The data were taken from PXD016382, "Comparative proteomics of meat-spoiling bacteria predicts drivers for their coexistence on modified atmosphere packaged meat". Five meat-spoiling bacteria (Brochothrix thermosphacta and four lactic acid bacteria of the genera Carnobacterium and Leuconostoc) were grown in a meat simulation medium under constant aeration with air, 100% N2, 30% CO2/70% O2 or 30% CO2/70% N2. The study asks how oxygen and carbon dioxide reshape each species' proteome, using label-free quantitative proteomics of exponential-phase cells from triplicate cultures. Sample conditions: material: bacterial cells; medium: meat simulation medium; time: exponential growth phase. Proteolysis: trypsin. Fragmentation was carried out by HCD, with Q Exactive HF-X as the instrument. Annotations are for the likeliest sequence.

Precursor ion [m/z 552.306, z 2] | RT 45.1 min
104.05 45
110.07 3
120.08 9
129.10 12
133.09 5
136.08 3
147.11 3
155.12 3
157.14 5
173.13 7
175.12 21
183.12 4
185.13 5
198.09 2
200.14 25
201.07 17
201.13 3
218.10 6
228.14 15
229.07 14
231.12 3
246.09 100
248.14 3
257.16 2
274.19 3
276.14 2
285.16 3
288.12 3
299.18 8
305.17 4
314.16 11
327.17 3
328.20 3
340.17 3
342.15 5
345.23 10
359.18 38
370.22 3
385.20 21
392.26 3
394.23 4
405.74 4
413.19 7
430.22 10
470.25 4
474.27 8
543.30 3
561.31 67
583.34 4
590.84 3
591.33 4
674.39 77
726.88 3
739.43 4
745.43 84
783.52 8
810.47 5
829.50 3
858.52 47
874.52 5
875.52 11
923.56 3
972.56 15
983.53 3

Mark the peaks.
175.12 → y1
274.19 → y2
345.23 → y3
474.27 → y4
561.31 → y5
674.39 → y6
745.43 → y7
858.52 → y8
972.56 → y9
246.09 → b2
359.18 → b3
430.22 → b4
543.30 → b5
257.16 → y2-NH3
328.20 → y3-NH3
229.07 → b2-NH3
342.15 → b3-NH3
413.19 → b4-NH3
218.10 → a2
157.14 → internal LA-CO
173.13 → internal IS-CO
183.12 → internal IS-H2O
185.13 → internal LA
200.14 → internal NL-CO
201.13 → internal IS
228.14 → internal NL
288.12 → internal SEA
299.18 → internal NLA
104.05 → imm(M)

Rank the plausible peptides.
MNLAISEAVR
Confidence: high, 99%
Close rivals: none in contention